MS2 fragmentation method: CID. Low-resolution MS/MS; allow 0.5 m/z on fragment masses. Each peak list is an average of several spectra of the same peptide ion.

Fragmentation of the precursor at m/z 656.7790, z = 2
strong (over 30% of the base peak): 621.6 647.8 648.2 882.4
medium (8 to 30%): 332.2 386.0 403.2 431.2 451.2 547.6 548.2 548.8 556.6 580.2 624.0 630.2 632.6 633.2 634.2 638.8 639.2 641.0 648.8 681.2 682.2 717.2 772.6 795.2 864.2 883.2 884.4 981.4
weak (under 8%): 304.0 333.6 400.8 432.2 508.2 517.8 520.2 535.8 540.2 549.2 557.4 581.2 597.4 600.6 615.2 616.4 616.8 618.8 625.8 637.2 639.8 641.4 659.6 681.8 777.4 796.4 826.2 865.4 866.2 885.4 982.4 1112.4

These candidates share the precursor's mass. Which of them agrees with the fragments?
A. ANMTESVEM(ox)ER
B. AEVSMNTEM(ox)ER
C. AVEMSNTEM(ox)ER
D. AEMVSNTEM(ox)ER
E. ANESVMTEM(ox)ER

D.

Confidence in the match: 0.99
Fragment annotation: {"y10 2+": 621.6, "y7": 882.4, "prec-H2O 2+": 647.8, "y8": 981.4, "y6": 795.2, "b3": 332.2, "a4": 403.2, "y3": 451.2, "y5": 681.2, "b4": 431.2, "y4": 580.2, "y8 isotope": 982.4, "y9": 1112.4, "b6-NH3": 615.2, "y6-H2O": 777.4, "y4 isotope": 581.2}